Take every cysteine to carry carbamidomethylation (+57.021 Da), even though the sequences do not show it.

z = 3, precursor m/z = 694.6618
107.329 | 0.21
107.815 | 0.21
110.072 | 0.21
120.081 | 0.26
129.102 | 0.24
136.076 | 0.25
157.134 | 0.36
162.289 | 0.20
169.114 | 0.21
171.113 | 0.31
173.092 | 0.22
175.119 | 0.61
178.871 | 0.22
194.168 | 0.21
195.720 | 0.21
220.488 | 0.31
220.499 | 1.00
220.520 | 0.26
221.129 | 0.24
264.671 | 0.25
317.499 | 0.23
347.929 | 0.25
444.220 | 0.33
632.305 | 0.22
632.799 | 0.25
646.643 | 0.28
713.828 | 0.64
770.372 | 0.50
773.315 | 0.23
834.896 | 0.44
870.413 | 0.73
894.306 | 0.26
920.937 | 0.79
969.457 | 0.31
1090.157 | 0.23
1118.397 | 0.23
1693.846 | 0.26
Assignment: GSPTAELYFENCRIPGDR
Posterior probability: 99%
Lower-ranked matches: none found
Modifications: only the fixed ones
Calculated mass: 2080.9636 Da
Cleavages seen: 9 of 17
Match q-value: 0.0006
Stretches of unproven order: G1-S2, F9-I14, P15-D17
Fragment assignments: 175.119 is y1; 444.220 is y4; 632.305 is y10²⁺; 713.828 is y11²⁺; 770.372 is y12²⁺; 834.896 is y13²⁺; 870.413 is y14²⁺; 920.937 is y15²⁺; 969.457 is y16²⁺; 646.643 is y16³⁺; 173.092 is internal TA; 120.081 is imm(F); 136.076 is imm(Y)

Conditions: Peptides were produced with trypsin as the protease. Acquired on Q Exactive with HCD.